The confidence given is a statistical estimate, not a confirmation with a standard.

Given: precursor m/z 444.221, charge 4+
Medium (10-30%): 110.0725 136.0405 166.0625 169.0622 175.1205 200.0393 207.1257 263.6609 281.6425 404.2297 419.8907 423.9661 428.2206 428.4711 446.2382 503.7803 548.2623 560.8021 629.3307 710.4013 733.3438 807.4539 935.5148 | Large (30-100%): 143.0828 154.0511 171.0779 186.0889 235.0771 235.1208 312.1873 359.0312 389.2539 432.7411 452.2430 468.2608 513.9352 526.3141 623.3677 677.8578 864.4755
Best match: SM(+15.99)GQPHNAAGPSPHTLR - near certain, 99%
Modified residues: oxidation on M2; Elemental formula: C73H116N26O24S; Species: Homo sapiens
Fragment matches:
175.1205: y1
389.2539: y3
526.3141: y4
263.6609: y4^2
623.3677: y5
312.1873: y5^2
710.4013: y6
807.4539: y7
404.2297: y7^2
864.4755: y8
432.7411: y8^2
935.5148: y9
468.2608: y9^2
503.7803: y10^2
560.8021: y11^2
629.3307: y12^2
419.8907: y12^3
677.8578: y13^2
452.2430: y13^3
513.9352: y15^3
235.0771: b2
171.0779: b2-64
428.2206: precursor-64^4
143.0828: internal AA
186.0889: internal GQ
207.1257: internal PH-28
235.1208: internal PH
548.2623: internal PHNAAG
110.0725: imm H
428.4711: precursor-64^4 13C

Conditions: Taxon: Homo sapiens. Fragmentation type: HCD.